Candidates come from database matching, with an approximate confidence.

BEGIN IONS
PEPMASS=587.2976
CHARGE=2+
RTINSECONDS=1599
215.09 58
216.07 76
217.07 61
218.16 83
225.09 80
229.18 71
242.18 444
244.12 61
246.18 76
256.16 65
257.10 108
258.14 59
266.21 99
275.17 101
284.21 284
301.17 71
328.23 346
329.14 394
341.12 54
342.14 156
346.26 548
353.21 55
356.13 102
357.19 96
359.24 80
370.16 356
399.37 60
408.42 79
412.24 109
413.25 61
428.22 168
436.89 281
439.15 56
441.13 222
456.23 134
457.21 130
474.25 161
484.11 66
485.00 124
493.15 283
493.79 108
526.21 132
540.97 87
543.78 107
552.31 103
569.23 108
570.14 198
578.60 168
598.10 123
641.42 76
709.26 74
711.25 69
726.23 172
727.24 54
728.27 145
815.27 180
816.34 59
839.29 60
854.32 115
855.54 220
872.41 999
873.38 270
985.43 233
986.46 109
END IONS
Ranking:
- STIGSSDNHKK (0.99)
PTMs: none | Formula: C47H80N16O19 | Calculated mass: 1172.5786 Da | Error: +1.8 ppm | Share of listed intensity explained: 35% | Bonds covered: 8 of 10 | Source protein: Flotillin-like protein FloA (floA, P54466) | Organism: Bacillus subtilis | Order taken from the database: S6-D7
Annotation: 275.17 [y2 +KK] | 412.24 [y3 +H] | 526.21 [y4 +N] | 728.27 [y6 +SD] | 815.27 [y7 +S] | 872.41 [y8 +G] | 436.89 [y8++] | 985.43 [y9 +I] | 493.15 [y9++] | 543.78 [y10++ +T] | 359.24 [b4] | 257.10 [y2-H2O] | 711.25 [y6-NH3] | 854.32 [y8-H2O] | 341.12 [b4-H2O] | 816.34 [y7 isotope] | 873.38 [y8 isotope] | 986.46 [y9 isotope]

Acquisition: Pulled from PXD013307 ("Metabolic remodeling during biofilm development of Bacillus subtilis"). The sample derives from Bacillus subtilis subsp. subtilis NCIB 3610 = ATCC 6051 = DSM 10. Sample conditions: strain: NCIB 3610; material: pellicle biofilm cells; time: 32 h. Digestion was done with trypsin. Fragmentation used: HCD. Fragment m/z values are accurate only to about 0.5.